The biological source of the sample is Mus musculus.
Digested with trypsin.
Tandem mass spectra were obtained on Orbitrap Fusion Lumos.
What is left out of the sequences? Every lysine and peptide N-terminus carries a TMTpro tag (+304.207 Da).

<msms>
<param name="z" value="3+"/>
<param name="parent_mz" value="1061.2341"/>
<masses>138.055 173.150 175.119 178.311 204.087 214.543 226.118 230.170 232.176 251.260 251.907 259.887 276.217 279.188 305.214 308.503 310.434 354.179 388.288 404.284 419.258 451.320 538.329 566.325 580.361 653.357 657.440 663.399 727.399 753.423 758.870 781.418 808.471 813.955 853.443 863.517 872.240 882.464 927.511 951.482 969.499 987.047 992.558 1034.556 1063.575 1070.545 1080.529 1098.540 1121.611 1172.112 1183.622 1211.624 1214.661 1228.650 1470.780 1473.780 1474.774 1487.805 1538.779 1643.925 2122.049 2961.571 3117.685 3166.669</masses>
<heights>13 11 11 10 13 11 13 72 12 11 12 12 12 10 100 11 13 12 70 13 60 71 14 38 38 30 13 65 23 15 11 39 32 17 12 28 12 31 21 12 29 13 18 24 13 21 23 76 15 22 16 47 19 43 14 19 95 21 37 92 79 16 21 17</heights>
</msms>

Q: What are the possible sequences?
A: NFSQTSELKPQQEESIM[Oxidation]EK, probability 99%

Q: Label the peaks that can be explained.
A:
m/z 451.320: y1
m/z 580.361: y2
m/z 727.399: y3
m/z 927.511: y5
m/z 1538.779: y10
m/z 419.258: b1
m/z 566.325: b2
m/z 653.357: b3
m/z 781.418: b4
m/z 882.464: b5
m/z 969.499: b6
m/z 1098.540: b7
m/z 1211.624: b8
m/z 1643.925: b9
m/z 1063.575: b13++
m/z 663.399: y3-CH4SO
m/z 863.517: y5-CH4SO
m/z 992.558: y6-CH4SO
m/z 1474.774: y10-CH4SO
m/z 951.482: b6-H2O
m/z 1080.529: b7-H2O
m/z 813.955: b9-NH3++
m/z 538.329: a2
m/z 753.423: a4
m/z 1070.545: a7
m/z 1183.622: a8
m/z 354.179: int PQQ
m/z 305.214: tag ion